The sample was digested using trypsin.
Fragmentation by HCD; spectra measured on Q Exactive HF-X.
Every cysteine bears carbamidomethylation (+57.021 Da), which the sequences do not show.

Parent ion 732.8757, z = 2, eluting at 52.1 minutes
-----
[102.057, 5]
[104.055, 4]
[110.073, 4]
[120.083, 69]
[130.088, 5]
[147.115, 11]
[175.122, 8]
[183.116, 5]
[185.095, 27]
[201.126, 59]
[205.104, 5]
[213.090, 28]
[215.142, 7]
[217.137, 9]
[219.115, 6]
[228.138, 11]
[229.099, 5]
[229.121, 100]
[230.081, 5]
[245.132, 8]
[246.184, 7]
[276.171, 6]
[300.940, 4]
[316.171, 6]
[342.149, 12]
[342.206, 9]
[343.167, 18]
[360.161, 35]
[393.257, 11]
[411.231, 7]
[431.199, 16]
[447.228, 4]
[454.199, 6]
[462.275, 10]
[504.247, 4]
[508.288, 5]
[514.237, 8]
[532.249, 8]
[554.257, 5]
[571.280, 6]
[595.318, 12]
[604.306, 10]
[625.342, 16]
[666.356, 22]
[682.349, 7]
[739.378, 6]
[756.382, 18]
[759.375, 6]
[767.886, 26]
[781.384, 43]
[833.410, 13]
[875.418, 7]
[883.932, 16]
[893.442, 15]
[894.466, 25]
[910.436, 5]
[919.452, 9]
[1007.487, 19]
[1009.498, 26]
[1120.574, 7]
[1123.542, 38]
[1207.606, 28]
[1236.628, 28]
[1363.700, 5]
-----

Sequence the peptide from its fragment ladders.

With m/z 732.8757 and charge 2+, the precursor has a neutral mass of 1463.737 Da.

Series: y; read from: C-terminus; start: water plus a proton (19.018):
y1 147.115: +128.097 = K
y2 246.184: +99.069 = V
y3 393.257: +147.073 = F
y4 508.288: +115.031 = D
y5 595.318: +87.030 = S
y6 666.356: +71.038 = A
y7 781.384: +115.028 = D
y8 894.466: +113.082 = L/I
y9 1009.498: +115.032 = D
y10 1123.542: +114.044 = N
y11 1236.628: +113.086 = L/I
What remains between the final y ion and the whole peptide (MH+)? 228.12 = a gap that fits D + L/I, or E + V (order open)

b series (read from the N-terminus; start 1.007, a proton):
b2 229.121: +228.114 = a gap that fits D + L/I, or E + V (order open)
b3 342.206: +113.085 = L/I
b5 571.280: +229.074 = a gap that fits D + N (order open)

That gives <228.114>LNDLDASDFVK; these steps do not settle the rest. Each L may be isoleucine.

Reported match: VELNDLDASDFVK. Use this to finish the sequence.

- VE: calculated 228.111, observed 228.114
Peptide mass: 1463.714 Da (calculated).

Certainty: very high, 99%
Peak assignments: 147.115 y1; 246.184 y2; 393.257 y3; 508.288 y4; 595.318 y5; 666.356 y6; 781.384 y7; 894.466 y8; 1009.498 y9; 1123.542 y10; 1236.628 y11; 229.121 b2; 342.206 b3; 571.280 b5; 130.088 y1-NH3; 554.257 b5-NH3; 201.126 a2; 228.138 int. LN; 230.081 int. ND; 343.167 int. LND; 102.057 imm. E; 120.083 imm. F
Probable co-eluting peptide: DPFATMGNGVSLNHMYSVTR/3 at m/z 733.02, with 175.122 y1; 213.090 b2; 276.171 y2; 360.161 b3; 431.199 b4; 462.275 y4; 532.249 b5; 625.342 y5; 756.382 y6; 893.442 y7; 1007.487 y8; 1120.574 y9; 1207.606 y10; 1363.700 y12